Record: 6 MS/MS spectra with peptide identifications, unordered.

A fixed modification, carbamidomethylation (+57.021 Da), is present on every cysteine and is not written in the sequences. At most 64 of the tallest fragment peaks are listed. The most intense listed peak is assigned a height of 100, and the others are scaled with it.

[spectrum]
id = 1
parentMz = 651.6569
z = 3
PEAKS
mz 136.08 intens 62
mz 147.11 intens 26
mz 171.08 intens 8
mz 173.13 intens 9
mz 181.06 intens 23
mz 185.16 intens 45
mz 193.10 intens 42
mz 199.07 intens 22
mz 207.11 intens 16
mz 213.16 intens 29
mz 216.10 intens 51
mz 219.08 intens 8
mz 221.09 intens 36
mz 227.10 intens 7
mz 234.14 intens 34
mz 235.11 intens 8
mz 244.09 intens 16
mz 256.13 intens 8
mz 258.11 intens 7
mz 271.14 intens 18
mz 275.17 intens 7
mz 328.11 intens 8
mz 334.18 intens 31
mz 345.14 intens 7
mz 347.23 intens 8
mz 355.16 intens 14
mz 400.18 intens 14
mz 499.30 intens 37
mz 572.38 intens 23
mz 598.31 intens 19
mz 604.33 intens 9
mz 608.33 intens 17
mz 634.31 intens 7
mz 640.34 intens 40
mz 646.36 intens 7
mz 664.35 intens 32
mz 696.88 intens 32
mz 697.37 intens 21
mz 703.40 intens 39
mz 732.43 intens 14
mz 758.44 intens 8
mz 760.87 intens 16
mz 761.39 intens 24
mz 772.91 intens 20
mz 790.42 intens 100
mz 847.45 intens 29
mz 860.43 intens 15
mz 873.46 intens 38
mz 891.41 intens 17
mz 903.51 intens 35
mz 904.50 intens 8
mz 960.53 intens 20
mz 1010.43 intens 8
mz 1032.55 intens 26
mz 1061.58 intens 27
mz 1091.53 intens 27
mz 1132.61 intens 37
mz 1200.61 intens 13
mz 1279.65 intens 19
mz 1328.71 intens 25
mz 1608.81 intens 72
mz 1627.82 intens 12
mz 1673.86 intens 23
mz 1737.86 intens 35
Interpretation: TNESEIM[Oxidation]ATIDKEGAISK [confident, 99%]
Calculated mass: 1951.9408 Da; Bonds covered: 14 of 17; Order taken from the database: T1-N2, E13-A15
Assignments: 147.11 = y1; 199.07 = b2-NH3; 216.10 = b2; 234.14 = y2; 258.11 = internal-EGA; 328.11 = b3-NH3; 345.14 = b3; 347.23 = y3; 604.33 = y6; 608.33 = y12-CH4SO++; 640.34 = y12++; 696.88 = y13++; 732.43 = y7; 761.39 = y14++; 847.45 = y8; 860.43 = y16-H2O++; 960.53 = y9; 1061.58 = y10; 1132.61 = y11; 1279.65 = y12; 1608.81 = y15; 1673.86 = y16-CH4SO; 1737.86 = y16

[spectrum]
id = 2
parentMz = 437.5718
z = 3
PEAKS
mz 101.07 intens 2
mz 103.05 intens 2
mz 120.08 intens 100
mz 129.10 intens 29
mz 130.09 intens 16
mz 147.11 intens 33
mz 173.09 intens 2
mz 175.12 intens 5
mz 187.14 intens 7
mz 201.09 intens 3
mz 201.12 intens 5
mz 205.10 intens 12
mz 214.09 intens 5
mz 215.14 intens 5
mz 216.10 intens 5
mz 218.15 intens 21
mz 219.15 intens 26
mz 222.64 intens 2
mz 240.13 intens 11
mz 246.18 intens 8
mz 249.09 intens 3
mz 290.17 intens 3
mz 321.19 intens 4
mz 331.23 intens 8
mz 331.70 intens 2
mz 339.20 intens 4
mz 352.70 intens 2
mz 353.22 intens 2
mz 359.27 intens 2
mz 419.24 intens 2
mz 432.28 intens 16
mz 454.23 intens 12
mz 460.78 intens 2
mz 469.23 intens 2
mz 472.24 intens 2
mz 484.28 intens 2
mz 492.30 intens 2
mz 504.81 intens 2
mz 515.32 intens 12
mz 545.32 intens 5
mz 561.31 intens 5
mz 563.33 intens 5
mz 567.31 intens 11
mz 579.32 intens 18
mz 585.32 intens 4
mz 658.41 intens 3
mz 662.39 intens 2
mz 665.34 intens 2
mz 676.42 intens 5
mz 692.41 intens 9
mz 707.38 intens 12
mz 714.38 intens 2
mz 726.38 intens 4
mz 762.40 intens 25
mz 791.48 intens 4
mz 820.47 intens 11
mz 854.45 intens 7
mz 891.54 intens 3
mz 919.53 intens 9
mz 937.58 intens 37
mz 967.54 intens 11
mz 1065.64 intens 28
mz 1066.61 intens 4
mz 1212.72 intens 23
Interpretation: EKVDLFM[Oxidation]TIAK [confident, 99%]
Calculated mass: 1309.6952 Da; Bonds covered: 7 of 10; Order taken from the database: E1-D4
Assignments: 120.08 = F immonium; 129.10 = y1-H2O; 130.09 = y1-NH3; 147.11 = y1; 187.14 = internal-TI-CO; 201.12 = y2-NH3; 215.14 = internal-TI; 218.15 = y2; 240.13 = b2-H2O; 249.09 = internal-M[Oxidation]T; 290.17 = y5++; 331.23 = y3; 339.20 = b3-H2O; 432.28 = y4; 454.23 = b4-H2O; 472.24 = b4; 515.32 = y5-CH4SO; 561.31 = y5-H2O; 567.31 = b5-H2O; 579.32 = y5; 585.32 = b5; 662.39 = y6-CH4SO; 714.38 = b6-H2O; 726.38 = y6

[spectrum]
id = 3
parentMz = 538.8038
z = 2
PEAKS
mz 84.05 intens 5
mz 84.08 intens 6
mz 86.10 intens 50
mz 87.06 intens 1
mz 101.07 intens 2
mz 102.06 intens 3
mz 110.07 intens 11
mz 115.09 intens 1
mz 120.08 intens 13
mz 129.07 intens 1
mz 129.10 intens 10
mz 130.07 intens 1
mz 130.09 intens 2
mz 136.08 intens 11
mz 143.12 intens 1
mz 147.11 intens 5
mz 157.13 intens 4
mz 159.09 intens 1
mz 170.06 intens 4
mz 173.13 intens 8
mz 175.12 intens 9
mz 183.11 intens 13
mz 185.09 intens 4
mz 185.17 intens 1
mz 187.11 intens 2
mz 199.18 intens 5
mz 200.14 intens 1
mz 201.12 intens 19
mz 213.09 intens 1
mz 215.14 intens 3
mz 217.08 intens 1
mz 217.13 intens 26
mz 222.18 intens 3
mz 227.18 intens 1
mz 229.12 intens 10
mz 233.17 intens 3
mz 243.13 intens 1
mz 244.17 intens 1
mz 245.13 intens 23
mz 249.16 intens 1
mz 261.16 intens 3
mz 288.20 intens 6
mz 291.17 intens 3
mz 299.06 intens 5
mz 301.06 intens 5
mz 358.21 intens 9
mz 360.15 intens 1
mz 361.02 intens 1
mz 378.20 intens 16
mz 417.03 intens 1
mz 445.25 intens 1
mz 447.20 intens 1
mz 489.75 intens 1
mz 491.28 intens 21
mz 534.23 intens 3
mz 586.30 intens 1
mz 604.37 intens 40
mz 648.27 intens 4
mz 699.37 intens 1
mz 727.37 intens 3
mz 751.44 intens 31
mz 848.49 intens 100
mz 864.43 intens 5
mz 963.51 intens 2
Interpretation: LDPFIISGSK [confident, 99%]
Calculated mass: 1075.5914 Da; Bonds covered: 8 of 9; Order taken from the database: G8-S9
Assignments: 84.08 = K-NH3 immonium; 86.10 = L/I immonium; 120.08 = F immonium; 129.10 = y1-H2O; 130.09 = y1-NH3; 147.11 = y1; 185.09 = internal-DP-CO; 199.18 = internal-II-CO; 201.12 = a2; 213.09 = internal-DP; 217.13 = internal-PF-CO; 227.18 = internal-II; 229.12 = b2; 233.17 = internal-FI-CO; 245.13 = internal-PF; 261.16 = internal-FI; 291.17 = y3; 358.21 = internal-PFI; 360.15 = internal-DPF; 378.20 = y4; 491.28 = y5; 604.37 = y6; 751.44 = y7; 848.49 = y8; 963.51 = y9

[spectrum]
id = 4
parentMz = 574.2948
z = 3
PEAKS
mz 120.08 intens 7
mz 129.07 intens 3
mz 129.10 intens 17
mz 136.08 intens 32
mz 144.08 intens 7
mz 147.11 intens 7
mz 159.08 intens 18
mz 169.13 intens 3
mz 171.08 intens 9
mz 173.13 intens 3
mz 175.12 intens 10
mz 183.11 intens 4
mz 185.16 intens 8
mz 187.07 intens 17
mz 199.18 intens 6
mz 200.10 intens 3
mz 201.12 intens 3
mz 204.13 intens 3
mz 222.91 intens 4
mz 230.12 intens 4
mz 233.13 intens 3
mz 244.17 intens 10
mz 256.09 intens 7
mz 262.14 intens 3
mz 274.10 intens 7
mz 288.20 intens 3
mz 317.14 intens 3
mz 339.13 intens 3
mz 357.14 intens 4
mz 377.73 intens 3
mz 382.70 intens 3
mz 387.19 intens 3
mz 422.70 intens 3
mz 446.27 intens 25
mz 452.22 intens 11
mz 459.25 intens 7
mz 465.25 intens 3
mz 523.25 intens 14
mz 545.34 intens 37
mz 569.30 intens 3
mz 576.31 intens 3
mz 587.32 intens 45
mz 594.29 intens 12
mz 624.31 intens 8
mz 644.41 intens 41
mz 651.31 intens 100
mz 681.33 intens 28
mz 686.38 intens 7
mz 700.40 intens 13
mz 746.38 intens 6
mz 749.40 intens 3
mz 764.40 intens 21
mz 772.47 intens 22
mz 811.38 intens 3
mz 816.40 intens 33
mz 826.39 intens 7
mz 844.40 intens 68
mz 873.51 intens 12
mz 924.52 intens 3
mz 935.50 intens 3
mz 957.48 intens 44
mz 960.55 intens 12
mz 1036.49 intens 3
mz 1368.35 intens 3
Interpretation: GVAHSTAGYLLGAAM[Oxidation]TGK [confident, 99%]
Calculated mass: 1719.8614 Da; Bonds covered: 10 of 17; Order taken from the database: G1-S5, T6-A7, A14-T16
Assignments: 129.07 = internal-AG; 129.10 = a2; 136.08 = Y immonium; 147.11 = y1; 159.08 = internal-TG; 200.10 = internal-GAA; 204.13 = y2; 230.12 = internal-TAG; 317.14 = internal-STAG; 382.70 = y8++; 422.70 = b9++; 452.22 = b5; 459.25 = y5-CH4SO; 523.25 = y5; 587.32 = y7-CH4SO; 594.29 = y6; 624.31 = b7; 651.31 = y7; 681.33 = b8; 700.40 = y8-CH4SO; 746.38 = y8-H2O; 764.40 = y8; 816.40 = a9; 826.39 = b9-H2O; 844.40 = b9; 957.48 = b10

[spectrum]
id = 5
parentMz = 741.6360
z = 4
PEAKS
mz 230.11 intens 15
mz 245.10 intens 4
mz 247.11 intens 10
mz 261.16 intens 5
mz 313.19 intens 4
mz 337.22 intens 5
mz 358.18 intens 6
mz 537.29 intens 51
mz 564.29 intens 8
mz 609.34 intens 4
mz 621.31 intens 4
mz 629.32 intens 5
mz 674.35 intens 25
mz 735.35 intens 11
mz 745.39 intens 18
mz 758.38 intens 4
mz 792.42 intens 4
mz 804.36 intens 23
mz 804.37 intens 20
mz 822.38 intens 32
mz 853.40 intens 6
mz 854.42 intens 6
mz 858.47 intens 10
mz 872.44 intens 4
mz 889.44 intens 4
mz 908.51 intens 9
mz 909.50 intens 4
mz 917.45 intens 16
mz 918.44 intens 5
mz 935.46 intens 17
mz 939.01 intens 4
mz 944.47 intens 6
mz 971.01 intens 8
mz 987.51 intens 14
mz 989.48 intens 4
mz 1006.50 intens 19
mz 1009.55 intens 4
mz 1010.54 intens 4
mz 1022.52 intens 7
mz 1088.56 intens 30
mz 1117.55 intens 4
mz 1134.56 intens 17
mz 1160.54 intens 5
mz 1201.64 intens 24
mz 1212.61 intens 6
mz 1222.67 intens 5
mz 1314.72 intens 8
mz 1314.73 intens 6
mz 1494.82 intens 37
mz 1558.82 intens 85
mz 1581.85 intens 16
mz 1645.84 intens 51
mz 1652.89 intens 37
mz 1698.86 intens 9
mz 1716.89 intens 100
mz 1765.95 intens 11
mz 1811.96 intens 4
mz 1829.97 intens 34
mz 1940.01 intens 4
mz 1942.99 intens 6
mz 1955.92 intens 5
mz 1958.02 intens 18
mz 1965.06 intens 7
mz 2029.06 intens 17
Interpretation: VM[Oxidation]LGFGNSLAQIASPM[Oxidation]LLTELAHPQHR [confident, 99%]
Calculated mass: 2962.5157 Da; Bonds covered: 19 of 26; Order taken from the database: V1-M2, L3-F5, P15-M16, P24-R27
Assignments: 245.10 = internal-PM[Oxidation]; 247.11 = b2; 313.19 = internal-LAQ; 358.18 = internal-PM[Oxidation]L; 537.29 = y4; 564.29 = b5; 621.31 = b6; 674.35 = y5; 735.35 = b7; 745.39 = y6; 758.38 = b8-CH4SO; 804.37 = b8-H2O; 822.38 = b8; 858.47 = y7; 917.45 = b9-H2O; 918.44 = b9-NH3; 935.46 = b9; 987.51 = y8; 989.48 = b10-NH3; 1006.50 = b10; 1088.56 = y9; 1134.56 = b11; 1201.64 = y10; 1314.73 = y11; 1494.82 = y13-CH4SO; 1558.82 = y13; 1581.85 = y14-CH4SO; 1645.84 = y14; 1652.89 = y15-CH4SO; 1716.89 = y15; 1811.96 = y16-H2O; 1829.97 = y16; 1940.01 = y17-H2O; 1958.02 = y17; 1965.06 = y18-CH4SO; 2029.06 = y18

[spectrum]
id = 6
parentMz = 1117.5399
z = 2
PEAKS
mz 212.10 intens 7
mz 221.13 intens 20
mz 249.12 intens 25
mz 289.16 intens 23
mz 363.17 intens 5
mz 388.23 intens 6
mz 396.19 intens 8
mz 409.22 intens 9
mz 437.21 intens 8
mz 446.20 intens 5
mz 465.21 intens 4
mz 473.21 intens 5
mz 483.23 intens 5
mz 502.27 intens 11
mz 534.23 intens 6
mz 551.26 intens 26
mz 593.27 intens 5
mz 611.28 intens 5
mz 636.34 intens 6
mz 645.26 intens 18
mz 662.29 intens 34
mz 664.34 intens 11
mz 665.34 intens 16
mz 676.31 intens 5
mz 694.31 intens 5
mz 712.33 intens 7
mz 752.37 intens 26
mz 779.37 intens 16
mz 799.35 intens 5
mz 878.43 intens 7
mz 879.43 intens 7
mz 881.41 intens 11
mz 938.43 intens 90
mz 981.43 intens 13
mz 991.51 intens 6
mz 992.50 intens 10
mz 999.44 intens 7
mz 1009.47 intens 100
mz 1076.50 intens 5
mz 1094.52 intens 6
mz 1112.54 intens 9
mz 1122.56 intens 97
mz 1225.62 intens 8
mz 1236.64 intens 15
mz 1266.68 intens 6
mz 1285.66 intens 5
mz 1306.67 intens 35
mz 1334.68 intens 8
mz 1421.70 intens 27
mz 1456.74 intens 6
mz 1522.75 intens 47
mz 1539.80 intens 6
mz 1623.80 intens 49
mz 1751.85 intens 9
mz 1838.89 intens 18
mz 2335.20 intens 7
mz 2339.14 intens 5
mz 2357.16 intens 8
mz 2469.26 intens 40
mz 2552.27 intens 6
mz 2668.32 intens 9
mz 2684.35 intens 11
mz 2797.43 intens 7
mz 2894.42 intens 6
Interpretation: TFFSQTTDALLAGESYNVGGR [confident, 99%]
Calculated mass: 2233.0651 Da; Bonds covered: 17 of 20; Order taken from the database: T1-F2, G19-R21
Assignments: 221.13 = a2; 249.12 = b2; 289.16 = y3; 363.17 = internal-FSQ; 388.23 = y4; 396.19 = b3; 465.21 = b4-H2O; 483.23 = b4; 502.27 = y5; 593.27 = b5-H2O; 611.28 = b5; 665.34 = y6; 694.31 = b6-H2O; 712.33 = b6; 752.37 = y7; 881.41 = y8; 938.43 = y9; 981.43 = b9-H2O; 999.44 = b9; 1009.47 = y10; 1094.52 = b10-H2O; 1112.54 = b10; 1122.56 = y11; 1225.62 = b11; 1306.67 = y13; 1421.70 = y14; 1522.75 = y15; 1623.80 = y16; 1751.85 = y17; 1838.89 = y18

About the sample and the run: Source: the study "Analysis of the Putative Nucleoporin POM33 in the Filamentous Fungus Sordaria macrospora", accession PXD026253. Sample source (organism): Sordaria macrospora. The study asks which proteins interact with the putative nucleoporin POM33 in Sordaria macrospora, and whether it anchors the STRIPAK complex. TagRFP-T pulldowns from a POM33-TagRFP-T complemented deletion strain were compared with a free TagRFP-T control strain, with three biological replicates in two independent experiments, followed by label-free quantification. Mycelium grown 3 d in liquid BMM; anti-TagRFP-T immunoprecipitation on Protein G Dynabeads; SDS-PAGE, lanes cut into 4 pieces, tryptic in-gel digestion, C18 StageTips; nanoLC C18 94 min gradient, Q Exactive HF, top10 HCD DDA; MaxQuant LFQ. Digest: trypsin. Acquisition was done on Q Exactive HF. Multiply charged fragments may be listed at their singly charged m/z, since the data were charge-deconvoluted.